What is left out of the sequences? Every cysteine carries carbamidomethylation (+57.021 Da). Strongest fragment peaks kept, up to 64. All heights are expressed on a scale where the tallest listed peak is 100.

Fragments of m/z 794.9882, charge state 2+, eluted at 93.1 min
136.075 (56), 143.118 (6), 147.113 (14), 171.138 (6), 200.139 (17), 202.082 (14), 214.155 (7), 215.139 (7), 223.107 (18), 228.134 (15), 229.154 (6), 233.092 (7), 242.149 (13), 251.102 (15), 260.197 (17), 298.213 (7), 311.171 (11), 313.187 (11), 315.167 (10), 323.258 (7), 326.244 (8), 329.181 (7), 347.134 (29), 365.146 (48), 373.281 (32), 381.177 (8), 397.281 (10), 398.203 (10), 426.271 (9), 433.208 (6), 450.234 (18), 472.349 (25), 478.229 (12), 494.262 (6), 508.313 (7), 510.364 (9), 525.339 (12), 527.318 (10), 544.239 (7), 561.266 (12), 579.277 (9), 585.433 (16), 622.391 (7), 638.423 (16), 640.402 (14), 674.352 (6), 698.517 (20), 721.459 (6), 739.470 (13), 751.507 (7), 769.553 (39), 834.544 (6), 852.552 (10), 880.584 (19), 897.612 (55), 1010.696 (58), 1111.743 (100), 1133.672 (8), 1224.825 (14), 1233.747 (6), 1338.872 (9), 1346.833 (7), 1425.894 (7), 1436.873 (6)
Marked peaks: 147.113 (y1) | 260.197 (y2) | 373.281 (y3) | 472.349 (y4) | 585.433 (y5) | 698.517 (y6) | 769.553 (y7) | 897.612 (y8) | 1010.696 (y9) | 1111.743 (y10) | 1224.825 (y11) | 1338.872 (y12) | 1425.894 (y13) | 251.102 (b2) | 365.146 (b3) | 478.229 (b4) | 579.277 (b5) | 880.584 (y8-17) | 233.092 (b2-18) | 347.134 (b3-18) | 561.266 (b5-18) | 674.352 (b6-18) | 223.107 (a2) | 450.234 (a4) | 200.139 (internal NL-28) | 202.082 (internal SN) | 214.155 (internal LQ-28) | 215.139 (internal LT) | 228.134 (internal NL) | 242.149 (internal LQ) | 298.213 (internal ALL) | 311.171 (internal NLT-18) | 313.187 (internal LQA) | 315.167 (internal SNL) | 326.244 (internal LLV) | 329.181 (internal NLT) | 397.281 (internal ALLV) | 426.271 (internal LQAL) | 136.075 (immonium Y)
Peptide matches:
#1 YSNLTLQALLVLLK, 99%
Modified residues: none
Calculated mass: 1587.9600 Da
Error: +1.2 ppm
Bond coverage: 13 of 13
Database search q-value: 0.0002
Order not fixed by the main ion series: none

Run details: The biological material was derived from Drosophila melanogaster. Conditions of this sample: material: ovary; extract: streptavidin-enriched biotinylated peptides. Protease for the digest: trypsin. Note that the data were acquired on Orbitrap Eclipse with HCD fragmentation.